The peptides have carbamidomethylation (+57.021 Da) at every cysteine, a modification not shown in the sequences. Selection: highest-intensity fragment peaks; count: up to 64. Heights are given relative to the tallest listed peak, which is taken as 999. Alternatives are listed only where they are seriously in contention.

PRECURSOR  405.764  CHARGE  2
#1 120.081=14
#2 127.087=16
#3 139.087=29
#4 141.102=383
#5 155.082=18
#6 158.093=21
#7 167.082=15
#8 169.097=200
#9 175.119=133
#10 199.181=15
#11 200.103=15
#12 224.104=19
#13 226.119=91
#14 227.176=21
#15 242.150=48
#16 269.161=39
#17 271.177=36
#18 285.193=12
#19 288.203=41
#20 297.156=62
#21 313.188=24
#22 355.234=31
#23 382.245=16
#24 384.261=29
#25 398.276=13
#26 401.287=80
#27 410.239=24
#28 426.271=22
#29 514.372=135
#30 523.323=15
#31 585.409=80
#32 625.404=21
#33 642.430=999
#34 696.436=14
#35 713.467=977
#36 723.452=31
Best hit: PAGALLLR (prob. 99%)
Modifications: none | Elemental formula: C37H67N11O9 | Bond coverage: 7 of 7 | Source protein: Vasopressin-neurophysin 2-copeptin (AVP, P01185) | Organism: Homo sapiens | Neutral mass: 809.513 Da | Order not fixed by the main ion series: none
Assigned peaks:
175.119 y1
288.203 y2
401.287 y3
514.372 y4
585.409 y5
642.430 y6
713.467 y7
169.097 b2
226.119 b3
297.156 b4
410.239 b5
523.323 b6
158.093 y1-NH3
271.177 y2-NH3
384.261 y3-NH3
625.404 y6-NH3
696.436 y7-NH3
141.102 a2
269.161 a4
382.245 a5
199.181 int LL-CO
200.103 int AGA
227.176 int LL
242.150 int GAL
313.188 int AGAL
355.234 int GALL

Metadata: Species sampled: Homo sapiens. How were the ions fragmented? By HCD.